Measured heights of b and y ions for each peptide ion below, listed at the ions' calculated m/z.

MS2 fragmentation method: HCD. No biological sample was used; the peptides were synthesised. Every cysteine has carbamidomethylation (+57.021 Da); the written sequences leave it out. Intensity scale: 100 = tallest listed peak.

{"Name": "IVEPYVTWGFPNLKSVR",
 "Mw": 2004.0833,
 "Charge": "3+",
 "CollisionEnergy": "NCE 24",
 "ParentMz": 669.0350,
 "x": [175.119,213.160,342.202,361.219,407.251,480.785,489.314,509.296,602.335,652.859,701.387,702.393,783.925,813.494,832.451,896.973,946.507,960.562,1017.584,1203.663,1304.711],
 "intensity": [1,39,17,1,5,2,1,10,14,27,2,9,5,5,100,70,11,1,3,1,2],
 "ann": ["y1","b2","b3","y3","y7++","y8++","y4","y9++","y10++","y11++","b6","y12++","y13++","y7","y14++","y15++","y16++","y8","y9","y10","y11"]}

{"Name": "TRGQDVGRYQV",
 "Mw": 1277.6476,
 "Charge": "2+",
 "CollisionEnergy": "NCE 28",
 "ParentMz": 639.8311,
 "x": [246.145,435.731,517.262,558.263,581.292,589.307,622.331,657.331,721.399,836.426,1021.506],
 "intensity": [7,18,6,100,22,6,32,8,99,7,38],
 "ann": ["y2","b8++","b9++","b5","b10++","y10++","y5","b6","y6","y7","y9"]}

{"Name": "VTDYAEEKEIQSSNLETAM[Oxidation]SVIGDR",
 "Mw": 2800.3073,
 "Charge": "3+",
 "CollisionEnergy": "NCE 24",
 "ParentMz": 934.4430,
 "x": [175.119,201.123,290.146,316.150,347.167,397.197,432.716,460.251,479.214,483.240,533.240,547.761,550.251,559.320,604.303,646.352,653.812,661.324,679.293,697.328,704.840,740.844,748.357,793.387,797.865,808.336,812.386,854.407,864.424,918.929,936.431,965.472,969.452,997.497,1004.971,1062.018,1065.474,1078.489,1094.515,1122.005,1126.539,1162.058,1171.539,1178.558,1207.599,1228.081,1243.589,1301.103,1306.616,1321.642,1393.648,1408.674,1480.680,1495.706,1594.723,1623.764,1707.807,1836.850],
 "intensity": [17,21,8,15,96,3,3,63,9,9,3,5,15,16,10,45,10,3,10,8,2,5,7,51,21,12,8,57,52,13,4,100,7,5,3,7,18,6,91,3,9,15,2,34,20,3,3,12,29,11,8,6,5,10,7,2,5,3],
 "ann": ["y1","b2","y2","b3","y3","y7++","y8++","y4","b4","y9++","b9++","y10++","b5","y5","y11++","y6","b11++","y12++","b6","b12++","y13++","b13++","y14++","y7","b14++","b7","y15++","b15++","y8","b16++","b8","y9","b17++","y18++","b18++","y19++","b9","b19++","y10","b20++","y20++","y21++","b21++","b10","y11","b22++","y22++","y23++","b11","y12","b12","y13","b13","y14","b14","y15","b15","b16"]}